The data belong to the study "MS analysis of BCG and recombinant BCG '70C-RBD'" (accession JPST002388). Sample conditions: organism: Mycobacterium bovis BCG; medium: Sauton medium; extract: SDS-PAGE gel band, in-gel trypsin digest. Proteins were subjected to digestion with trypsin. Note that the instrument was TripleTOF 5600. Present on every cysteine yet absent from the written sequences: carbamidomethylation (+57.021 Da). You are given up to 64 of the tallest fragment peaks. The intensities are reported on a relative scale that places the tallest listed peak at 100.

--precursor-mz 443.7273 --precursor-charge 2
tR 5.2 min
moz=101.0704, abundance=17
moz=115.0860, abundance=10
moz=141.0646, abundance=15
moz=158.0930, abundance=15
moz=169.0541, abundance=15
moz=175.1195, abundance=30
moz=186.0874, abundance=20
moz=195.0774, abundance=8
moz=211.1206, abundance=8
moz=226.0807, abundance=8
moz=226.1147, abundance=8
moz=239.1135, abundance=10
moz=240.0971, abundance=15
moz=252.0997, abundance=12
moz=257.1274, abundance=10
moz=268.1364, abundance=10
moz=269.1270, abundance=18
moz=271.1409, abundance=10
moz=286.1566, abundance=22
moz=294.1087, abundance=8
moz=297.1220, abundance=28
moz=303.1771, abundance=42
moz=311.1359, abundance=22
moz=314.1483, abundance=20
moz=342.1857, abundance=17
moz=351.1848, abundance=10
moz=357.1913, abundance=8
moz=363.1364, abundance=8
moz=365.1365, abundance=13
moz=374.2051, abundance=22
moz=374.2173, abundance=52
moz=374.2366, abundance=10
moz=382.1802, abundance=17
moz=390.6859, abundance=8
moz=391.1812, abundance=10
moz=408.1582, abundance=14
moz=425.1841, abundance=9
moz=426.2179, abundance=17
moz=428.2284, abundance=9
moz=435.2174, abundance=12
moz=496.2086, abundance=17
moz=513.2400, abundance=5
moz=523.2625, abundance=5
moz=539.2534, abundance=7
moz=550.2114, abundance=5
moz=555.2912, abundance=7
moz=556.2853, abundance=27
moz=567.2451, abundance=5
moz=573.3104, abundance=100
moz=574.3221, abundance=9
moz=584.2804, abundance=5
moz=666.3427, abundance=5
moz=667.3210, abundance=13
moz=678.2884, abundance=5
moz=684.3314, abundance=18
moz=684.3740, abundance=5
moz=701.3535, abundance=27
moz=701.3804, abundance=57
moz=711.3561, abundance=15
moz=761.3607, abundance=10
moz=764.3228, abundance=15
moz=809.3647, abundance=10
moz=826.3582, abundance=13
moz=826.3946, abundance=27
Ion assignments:
* 175.12 = y1+
* 303.18 = y2+
* 374.22 = y3+
* 573.31 = y5+
* 701.38 = y6+
* 351.18 = y6++
* 186.09 = b2+
* 314.15 = b3+
* 513.24 = b5+
* 584.28 = b6+
* 357.19 = y3-NH3+
* 428.23 = y4-NH3+
* 556.29 = y5-NH3+
* 684.33 = y6-NH3+
* 297.12 = b3-NH3+
* 425.18 = b4-NH3+
* 496.21 = b5-NH3+
* 567.25 = b6-NH3+
* 158.09 = a2+
* 286.16 = a3+
* 435.22 = p-NH3++
* 257.13 = int(QQ)
* 271.14 = int(QAA)
* 101.07 = immonium Q
* 574.32 = y5+ iso1
Suggested sequence: ANQQAAQR
Confidence: 99%
Runners-up: none
Modifications: none
Chemical formula: C34H59N15O13
Monoisotopic mass: 885.4417 Da
Error: -1.8 ppm
Matched intensity: 54%
Neutral mass: 885.440 Da
Stretches of unproven order: A1-N2, Q4-A5